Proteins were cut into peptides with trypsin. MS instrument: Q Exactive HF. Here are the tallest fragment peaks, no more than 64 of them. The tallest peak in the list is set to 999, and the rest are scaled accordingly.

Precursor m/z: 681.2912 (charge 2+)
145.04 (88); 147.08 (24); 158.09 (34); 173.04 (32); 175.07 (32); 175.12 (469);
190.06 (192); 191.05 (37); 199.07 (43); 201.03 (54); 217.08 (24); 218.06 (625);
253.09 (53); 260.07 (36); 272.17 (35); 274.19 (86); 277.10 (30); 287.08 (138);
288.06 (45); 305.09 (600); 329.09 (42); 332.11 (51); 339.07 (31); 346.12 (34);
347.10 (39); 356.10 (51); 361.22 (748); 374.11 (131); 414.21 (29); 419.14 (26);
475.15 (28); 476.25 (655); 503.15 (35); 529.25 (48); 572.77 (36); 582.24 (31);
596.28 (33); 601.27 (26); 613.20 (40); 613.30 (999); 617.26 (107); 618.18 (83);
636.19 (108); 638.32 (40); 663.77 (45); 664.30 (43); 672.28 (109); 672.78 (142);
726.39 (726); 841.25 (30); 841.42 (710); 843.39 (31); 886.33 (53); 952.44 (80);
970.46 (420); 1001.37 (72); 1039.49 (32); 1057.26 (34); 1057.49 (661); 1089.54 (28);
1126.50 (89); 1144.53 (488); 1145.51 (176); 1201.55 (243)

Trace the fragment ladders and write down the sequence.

Neutral mass 1360.568 Da (precursor m/z 681.2912, 2+).

Start at 19.018 (water plus a proton) and follow the y series from the C-terminus:
y1 175.12: +156.10 = R
y2 274.19: +99.07 = V
y3 361.22: +87.03 = S
y4 476.25: +115.03 = D
y5 613.30: +137.05 = H
y6 726.39: +113.09 = L/I
y7 841.42: +115.03 = D
y8 970.46: +129.04 = E
y9 1057.49: +87.03 = S
y10 1144.53: +87.04 = S
y11 1201.55: +57.02 = G
Last y ion to whole peptide (MH+): 160.03 = C(+57.02)

b series, read from the N-terminus, starting from a proton (1.007):
b2 218.06: +217.05 = a gap (could be C(+57.02) + G, in either order)
b3 305.09: +87.03 = S
b? 636.19: +331.10 = a stretch of undetermined residues
b? 886.33: +250.14 = a gap (could be H + L/I, in either order)
b? 1001.37: +115.04 = D
(MH+ - H2O) less the final b ion: 342.19 = a gap (could be R + W, in either order)

Peptide: C[+57.0215]GSSEDLHDSVR | calculated mass: 1360.568 Da. Caveat: nothing in these steps tells L from I.

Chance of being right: 0.99
Ion assignments: 613.30: y5, 361.22: y3, 726.39: y6, 841.42: y7, 1057.49: y9, 476.25: y4, 218.06: b2, 305.09: b3, 1144.53: y10, 175.12: y1, 970.46: y8, 1201.55: y11, 190.06: a2, 672.78: parent-NH3++, 287.08: b3-H2O, 374.11: b4-H2O, 672.28: parent-H2O++, 636.19: b6, 1126.50: y10-H2O, 274.19: y2, 618.18: b6-H2O, 952.44: y8-H2O, 1001.37: b9, 886.33: b8, 253.09: internal-HD, 332.11: internal-SED, 529.25: y9++, 199.07: internal-SE-H2O, 572.77: y10++, 503.15: b5-H2O, 158.09: y1-NH3, 596.28: y5-NH3, 175.07: internal-SS, 1039.49: y9-H2O, 277.10: a3, 601.27: y11++, 217.08: internal-SE, 147.08: internal-SS-CO